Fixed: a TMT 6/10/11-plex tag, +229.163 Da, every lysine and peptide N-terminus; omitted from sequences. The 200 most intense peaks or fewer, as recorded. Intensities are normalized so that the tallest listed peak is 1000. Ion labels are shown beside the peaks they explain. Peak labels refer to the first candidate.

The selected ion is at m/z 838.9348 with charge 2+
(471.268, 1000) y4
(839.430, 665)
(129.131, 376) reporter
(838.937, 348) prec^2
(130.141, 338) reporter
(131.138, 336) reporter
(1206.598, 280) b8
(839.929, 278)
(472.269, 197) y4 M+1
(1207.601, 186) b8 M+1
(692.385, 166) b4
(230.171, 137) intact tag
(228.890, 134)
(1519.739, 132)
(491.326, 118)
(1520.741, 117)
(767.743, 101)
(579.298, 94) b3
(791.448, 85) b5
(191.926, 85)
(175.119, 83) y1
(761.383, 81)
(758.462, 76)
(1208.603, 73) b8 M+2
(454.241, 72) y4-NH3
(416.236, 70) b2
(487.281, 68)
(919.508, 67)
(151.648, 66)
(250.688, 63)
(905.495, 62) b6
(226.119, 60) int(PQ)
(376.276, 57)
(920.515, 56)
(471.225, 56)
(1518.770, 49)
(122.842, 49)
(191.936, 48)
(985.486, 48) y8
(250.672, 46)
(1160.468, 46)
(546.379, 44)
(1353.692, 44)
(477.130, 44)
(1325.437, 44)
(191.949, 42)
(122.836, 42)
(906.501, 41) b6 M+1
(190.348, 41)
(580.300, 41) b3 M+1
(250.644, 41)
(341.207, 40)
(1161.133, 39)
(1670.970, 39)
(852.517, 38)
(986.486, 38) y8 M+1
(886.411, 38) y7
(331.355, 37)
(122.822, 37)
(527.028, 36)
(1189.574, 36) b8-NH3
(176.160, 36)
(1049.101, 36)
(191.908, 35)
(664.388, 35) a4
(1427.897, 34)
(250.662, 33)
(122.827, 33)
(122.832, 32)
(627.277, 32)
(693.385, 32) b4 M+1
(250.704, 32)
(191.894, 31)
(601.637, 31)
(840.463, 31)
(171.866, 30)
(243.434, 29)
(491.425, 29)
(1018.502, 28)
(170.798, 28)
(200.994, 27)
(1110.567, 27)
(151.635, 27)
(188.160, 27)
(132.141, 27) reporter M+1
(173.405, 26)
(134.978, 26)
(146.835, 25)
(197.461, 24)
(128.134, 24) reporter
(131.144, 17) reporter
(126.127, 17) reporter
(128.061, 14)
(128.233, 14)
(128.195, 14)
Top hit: GEYIVNWDPQAR
Reliability: firm
Not ruled out: none found
Mods: only the fixed ones; Calculated mass: 1675.8521 Da; Share of listed intensity explained: 53%; Protein match: Valine--tRNA ligase (valS, A0AB74ICL7); Protein positions: 173-184; Neutral mass: 1675.855 Da

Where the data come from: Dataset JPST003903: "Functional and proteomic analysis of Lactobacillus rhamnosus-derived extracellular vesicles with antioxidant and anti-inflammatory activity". The sample was taken from Lacticaseibacillus rhamnosus. Conditions of this sample: strain: BS-Pro-8 (KCTC 15876BP); material: bacterial vesicles (extracellular vesicles and cell-derived vesicles, pooled); method: TMT 6-plex, nano-LC C18, Orbitrap Exploris 480; tmt channels: extracellular vesicles and cell-derived vesicles. Cleaved with trypsin. The fragments were produced by HCD.